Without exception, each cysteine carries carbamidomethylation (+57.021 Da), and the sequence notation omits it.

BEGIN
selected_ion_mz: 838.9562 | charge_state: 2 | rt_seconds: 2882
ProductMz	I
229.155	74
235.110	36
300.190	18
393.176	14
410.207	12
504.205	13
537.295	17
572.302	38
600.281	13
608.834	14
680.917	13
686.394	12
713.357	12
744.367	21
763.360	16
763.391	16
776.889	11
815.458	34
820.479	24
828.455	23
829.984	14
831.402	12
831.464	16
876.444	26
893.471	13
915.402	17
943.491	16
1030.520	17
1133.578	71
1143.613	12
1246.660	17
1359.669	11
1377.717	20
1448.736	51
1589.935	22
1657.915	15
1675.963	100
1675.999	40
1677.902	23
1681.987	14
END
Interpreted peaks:
| m/z | ion |
|---|---|
| 229.16 | y2 |
| 235.11 | b2 |
| 300.19 | y3 |
| 686.39 | y12 2+ |
| 763.36 | b7 |
| 876.44 | b8 |
| 1133.58 | b10 |
| 1246.66 | b11 |
| 1377.72 | b12 |
| 1448.74 | b13 |
Best hit: AYALSEQLKEIMAPL
Certainty: 90%
Chemical formula: C76H125N17O23S
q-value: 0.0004
Peptide ends: one end was not made by the enzyme

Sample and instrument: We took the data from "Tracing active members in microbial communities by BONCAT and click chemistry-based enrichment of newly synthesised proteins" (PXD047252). Species in the dataset: Saccharomyces cerevisiae and Escherichia coli str. K-12 substr. W3110. Sample conditions: extract: newly synthesised protein eluate (amino acid-blocked streptavidin beads). For digestion, trypsin was used. Mass spectrometer used: Bruker Daltonics timsTOF series.